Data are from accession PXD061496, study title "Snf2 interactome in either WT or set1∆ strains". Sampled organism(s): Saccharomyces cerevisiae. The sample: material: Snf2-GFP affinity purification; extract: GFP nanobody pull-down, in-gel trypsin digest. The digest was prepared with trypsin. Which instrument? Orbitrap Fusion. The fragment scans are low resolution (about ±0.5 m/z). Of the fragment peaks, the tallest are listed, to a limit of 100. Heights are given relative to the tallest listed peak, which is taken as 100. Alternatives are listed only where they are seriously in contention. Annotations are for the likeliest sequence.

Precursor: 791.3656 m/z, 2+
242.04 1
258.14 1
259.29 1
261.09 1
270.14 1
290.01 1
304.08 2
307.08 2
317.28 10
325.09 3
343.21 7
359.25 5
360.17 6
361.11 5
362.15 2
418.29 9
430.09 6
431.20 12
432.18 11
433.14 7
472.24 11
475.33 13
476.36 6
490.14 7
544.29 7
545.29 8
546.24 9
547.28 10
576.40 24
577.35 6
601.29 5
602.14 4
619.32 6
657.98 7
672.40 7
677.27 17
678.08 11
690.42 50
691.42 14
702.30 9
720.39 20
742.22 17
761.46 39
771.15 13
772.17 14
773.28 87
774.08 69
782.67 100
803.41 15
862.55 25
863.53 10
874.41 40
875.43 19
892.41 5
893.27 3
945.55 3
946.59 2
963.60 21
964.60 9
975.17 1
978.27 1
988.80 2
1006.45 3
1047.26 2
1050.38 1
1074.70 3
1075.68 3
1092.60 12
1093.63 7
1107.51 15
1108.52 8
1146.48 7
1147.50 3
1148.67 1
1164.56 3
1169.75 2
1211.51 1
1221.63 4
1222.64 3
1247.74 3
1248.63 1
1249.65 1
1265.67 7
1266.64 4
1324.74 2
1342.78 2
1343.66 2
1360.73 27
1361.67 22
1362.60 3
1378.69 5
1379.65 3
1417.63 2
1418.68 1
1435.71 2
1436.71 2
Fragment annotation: 317.28 = y3 | 343.21 = b4-H2O | 418.29 = y4 | 472.24 = b5-H2O | 475.33 = y5 | 476.36 = y5 iso1 | 490.14 = b5 | 576.40 = y6 | 577.35 = y6 iso1 | 601.29 = b6-H2O | 619.32 = b6 | 672.40 = y7-H2O | 690.42 = y7 | 691.42 = y7 iso1 | 702.30 = b7-H2O | 720.39 = b7 | 761.46 = y8 | 782.67 = prec-H2O++ | 803.41 = b8-H2O | 862.55 = y9 | 863.53 = y9 iso1 | 874.41 = b9-H2O | 875.43 = b9-H2O iso1 | 892.41 = b9 | 893.27 = b9 iso1 | 945.55 = y10-H2O | 963.60 = y10 | 964.60 = y10 iso1 | 1006.45 = b10 | 1074.70 = y11-H2O | 1092.60 = y11 | 1093.63 = y11 iso1 | 1107.51 = b11 | 1108.52 = b11 iso1 | 1146.48 = b12-H2O | 1164.56 = b12 | 1221.63 = y12 | 1222.64 = y12 iso1 | 1265.67 = b13 | 1266.64 = b13 iso1 | 1360.73 = b14-H2O | 1378.69 = b14 | 1379.65 = b14 iso1 | 1417.63 = b15-H2O | 1435.71 = b15 | 1436.71 = b15 iso1
Hits:
1. (fo)-SGSTEETTANTGTIGK | 55%
2. S(fo)GSTEETTANTGTIGK | 15%
3. SGS(fo)TEETTANTGTIGK | 15%
4. another sequence or form | 15%
These differ only in where the modification sits.
Protein: Transcription initiation factor TFIID subunit 14 (TAF14, P35189)